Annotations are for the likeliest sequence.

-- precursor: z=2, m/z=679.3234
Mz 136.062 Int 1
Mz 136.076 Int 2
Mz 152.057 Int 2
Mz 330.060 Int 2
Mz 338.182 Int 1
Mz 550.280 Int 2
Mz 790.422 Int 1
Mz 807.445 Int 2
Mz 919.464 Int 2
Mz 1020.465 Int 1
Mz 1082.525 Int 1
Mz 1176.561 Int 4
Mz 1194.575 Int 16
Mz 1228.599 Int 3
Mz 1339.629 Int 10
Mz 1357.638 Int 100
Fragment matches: y2 +RY (338.182) | y6 (807.445) | y8++ +YE (550.280) | y9 +E (1228.599) | b8 (1020.465) | b9 +R (1176.561) | y6-NH3 (790.422) | y7-NH3 (919.464) | y8-NH3 (1082.525) | parent (1357.638) | imm. Y (136.076)
Ranked matches:
#1 EEYEARLERY: 90%
PTMs: none | Molecular formula: C59H88N16O21 | Calculated monoisotopic mass: 1356.6310 Da | Matched intensity: 80% | Cleavages seen: 5 of 9 | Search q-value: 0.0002 | Protein: Tyrosine-protein kinase BAZ1B (BAZ1B, Q9UIG0) | Residues: 36-45 | Protein's organism: Homo sapiens | Neutral mass: 1356.632 Da

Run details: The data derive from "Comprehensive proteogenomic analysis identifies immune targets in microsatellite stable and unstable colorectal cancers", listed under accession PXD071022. The sample was sourced from Homo sapiens. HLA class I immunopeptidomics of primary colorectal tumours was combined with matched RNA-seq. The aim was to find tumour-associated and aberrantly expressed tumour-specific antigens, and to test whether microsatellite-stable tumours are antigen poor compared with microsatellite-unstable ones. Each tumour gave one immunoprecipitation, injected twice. Sample conditions: material: primary tumor tissue (sigmoid colon); clinical group: colon adenocarcinoma; extract: HLA class I peptides (W6/32 immunoprecipitation). The spectra come from peptides that were not subjected to protease digestion. The instrument used was Orbitrap Ascend.